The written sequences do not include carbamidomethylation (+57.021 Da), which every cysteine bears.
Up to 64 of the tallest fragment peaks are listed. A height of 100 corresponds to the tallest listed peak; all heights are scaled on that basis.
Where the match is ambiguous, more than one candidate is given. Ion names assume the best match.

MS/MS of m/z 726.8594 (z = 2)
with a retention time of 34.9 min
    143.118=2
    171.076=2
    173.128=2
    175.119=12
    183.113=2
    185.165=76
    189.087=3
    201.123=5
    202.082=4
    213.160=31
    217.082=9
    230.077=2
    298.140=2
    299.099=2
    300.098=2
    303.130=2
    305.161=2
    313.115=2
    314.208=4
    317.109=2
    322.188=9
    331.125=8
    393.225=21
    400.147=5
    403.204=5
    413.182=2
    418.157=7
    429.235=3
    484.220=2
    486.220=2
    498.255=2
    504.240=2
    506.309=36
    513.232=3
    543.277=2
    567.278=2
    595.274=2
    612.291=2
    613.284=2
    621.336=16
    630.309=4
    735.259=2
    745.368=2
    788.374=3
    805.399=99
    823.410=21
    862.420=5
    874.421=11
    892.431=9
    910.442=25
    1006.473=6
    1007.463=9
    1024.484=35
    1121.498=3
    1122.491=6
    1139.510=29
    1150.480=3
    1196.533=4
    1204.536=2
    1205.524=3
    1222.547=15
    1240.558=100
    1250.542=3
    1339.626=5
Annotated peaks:
y1: 175.119
y2: 322.188
y3: 393.225
y4: 506.309
y5: 621.336
y6: 823.410
y7: 910.442
y8: 1024.484
y9: 1139.510
y10: 1240.558
y11: 1339.626
b2: 213.160
b3: 314.208
b4: 429.235
b5: 543.277
b6: 630.309
y2-17: 305.161
y6-18: 805.399
y6-18^2+: 403.204
y7-18: 892.431
y8-18: 1006.473
y8-17: 1007.463
y9-18: 1121.498
y9-17: 1122.491
y10-18: 1222.547
b6-17: 613.284
a2: 185.165
internal VT-28: 173.128
internal VT-18: 183.113
internal TD-28: 189.087
internal VT: 201.123
internal NS: 202.082
internal TD: 217.082
internal DN: 230.077
internal DNS-18: 299.099
internal TDN-18: 313.115
internal DNS: 317.109
internal TDN: 331.125
internal TDNS: 418.157
Peptide: LVTDNSW[Oxidation]DIAFR, 90%
Theoretical neutral mass: 1451.7045 Da | Mass error: -0.2 ppm | Cleavages seen: 11 of 11 | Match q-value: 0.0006 | Measured neutral mass: 1451.704 Da

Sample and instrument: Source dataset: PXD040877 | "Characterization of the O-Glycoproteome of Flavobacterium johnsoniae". The material is from Flavobacterium johnsoniae UW101. Recorded for this sample: strain: UW101; extract: SDS-PAGE gel bands, trypsin digest. For digestion, trypsin was used. MS/MS acquired on Orbitrap Fusion Lumos.